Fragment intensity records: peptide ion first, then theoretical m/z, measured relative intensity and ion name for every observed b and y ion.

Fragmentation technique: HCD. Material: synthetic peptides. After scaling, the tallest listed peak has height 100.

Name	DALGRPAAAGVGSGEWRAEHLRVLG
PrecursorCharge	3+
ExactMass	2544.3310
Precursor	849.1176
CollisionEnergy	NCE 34
mz	RelativeIntensity	assignment
187.071	24	b2
189.123	7	y2
300.155	13	b3
347.722	4	y6^2
357.177	7	b4
412.225	1	b9^2
440.735	6	b10^2
444.293	8	y4
447.761	4	y8^2
513.278	44	b5
518.780	3	b12^2
525.812	3	y9^2
557.377	11	y5
610.331	8	b6
618.852	100	y10^2
681.368	6	b7
683.373	1	y11^2
694.436	34	y6
748.368	39	b16^2
752.405	4	b8
755.400	4	y13^2
783.910	10	y14^2
823.478	17	y7
826.419	15	b17^2
833.445	6	y15^2
861.937	14	b18^2
880.464	21	b10
894.516	24	y8
897.474	13	y17^2
926.458	25	b19^2
932.992	10	y18^2
968.511	7	y19^2
979.532	7	b11
994.988	13	b20^2
1017.037	100	y20^2
1036.553	4	b12
1051.530	10	b21^2
1123.585	4	b13
1309.650	11	b15
$$$$

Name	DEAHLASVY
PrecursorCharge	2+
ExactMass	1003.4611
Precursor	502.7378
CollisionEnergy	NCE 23
mz	RelativeIntensity	assignment
182.081	100	y1
245.077	2	b2
281.150	6	y2
362.667	2	b7^2
412.201	3	b8^2
453.173	3	b4
566.257	6	b5
637.294	17	b6
724.326	29	b7
760.399	2	y7
823.394	34	b8
$$$$

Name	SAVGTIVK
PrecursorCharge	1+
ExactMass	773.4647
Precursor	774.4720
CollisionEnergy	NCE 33
mz	RelativeIntensity	assignment
147.113	42	y1
159.076	23	b2
246.181	73	y2
258.145	50	b3
315.166	19	b4
359.265	58	y3
416.214	100	b5
460.313	25	y4
517.334	77	y5
529.298	48	b6
616.403	54	y6
628.366	17	b7
687.440	6	y7
$$$$

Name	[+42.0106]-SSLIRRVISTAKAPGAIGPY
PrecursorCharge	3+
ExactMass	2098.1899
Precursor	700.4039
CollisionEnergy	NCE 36
mz	RelativeIntensity	assignment
182.081	4	y1
279.134	100	y2
330.166	2	b3
336.155	42	y3
378.230	2	b6^2
449.239	2	y4
578.346	3	b10^2
599.351	1	b5
613.864	4	b11^2
674.351	2	y7
677.912	21	b12^2
713.430	16	b13^2
755.452	2	b6
761.957	3	b14^2
790.468	12	b15^2
825.986	57	b16^2
882.528	31	b17^2
911.039	44	b18^2
1226.722	5	b11
$$$$

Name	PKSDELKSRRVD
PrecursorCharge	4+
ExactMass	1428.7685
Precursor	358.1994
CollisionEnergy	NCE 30
mz	RelativeIntensity	assignment
134.045	2	y1
157.097	1	b3^2
214.611	10	b4^2
226.155	8	b2
291.847	13	y7^3
313.187	2	b3
316.677	16	y5^2
380.725	76	y6^2
389.214	2	y3
402.214	7	y10^3
428.214	9	b4
437.267	46	y7^2
444.913	14	y11^3
501.788	48	y8^2
557.257	6	b5
559.302	33	y9^2
602.818	100	y10^2
$$$$